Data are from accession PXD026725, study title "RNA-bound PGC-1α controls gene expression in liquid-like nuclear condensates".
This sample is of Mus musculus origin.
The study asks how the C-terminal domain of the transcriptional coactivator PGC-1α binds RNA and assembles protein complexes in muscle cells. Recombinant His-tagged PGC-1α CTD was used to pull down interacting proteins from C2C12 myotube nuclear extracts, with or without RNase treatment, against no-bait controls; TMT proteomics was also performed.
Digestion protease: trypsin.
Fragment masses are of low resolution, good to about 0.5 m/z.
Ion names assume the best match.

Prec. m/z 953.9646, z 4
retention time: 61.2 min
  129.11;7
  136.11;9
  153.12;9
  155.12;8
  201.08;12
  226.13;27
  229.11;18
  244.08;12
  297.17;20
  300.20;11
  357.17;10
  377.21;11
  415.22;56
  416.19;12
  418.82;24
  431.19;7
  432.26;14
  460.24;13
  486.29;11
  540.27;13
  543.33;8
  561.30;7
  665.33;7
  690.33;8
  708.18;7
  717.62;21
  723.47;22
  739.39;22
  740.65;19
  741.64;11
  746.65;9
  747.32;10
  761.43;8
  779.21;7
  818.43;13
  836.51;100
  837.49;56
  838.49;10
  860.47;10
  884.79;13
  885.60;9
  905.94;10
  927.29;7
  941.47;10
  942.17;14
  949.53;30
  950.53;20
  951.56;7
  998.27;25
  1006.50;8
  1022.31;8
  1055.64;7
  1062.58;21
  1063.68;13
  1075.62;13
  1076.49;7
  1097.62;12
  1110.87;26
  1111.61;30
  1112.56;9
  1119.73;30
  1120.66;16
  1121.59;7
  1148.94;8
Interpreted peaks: {"y8": 836.51, "y8 iso1": 837.49, "b20++": 1119.73, "y9": 949.53, "b2-H2O": 226.13, "y8++": 418.82, "y7": 739.39, "y10": 1062.58, "y9 iso1": 950.53, "y4": 540.27, "y10 iso1": 1063.68, "y8-H2O": 818.43, "b2": 244.08, "y3": 377.21, "b3": 357.17, "immonium Y": 136.11, "b11++": 690.33, "y1-H2O": 129.11, "b18++": 1055.64}
Best candidate: QDLPKDC[Carbamidomethyl]FIVYQGHHGDVGAPMADVILPGAAYTEK (prob. 90%)
PTMs: carbamidomethylation on C7
Chemical formula: C170H258N44O52S2
Precursor error: -1.2 ppm
Intensity explained: 43%
Backbone bonds with an ion: 11 of 34
Protein's organism: Mus musculus
Precursor neutral mass: 3811.829 Da
Order not fixed by the main ion series: Q1-D2, P4-Y11, Q12-V18, G19-A20, P21-V25, G29-A31, T33-K35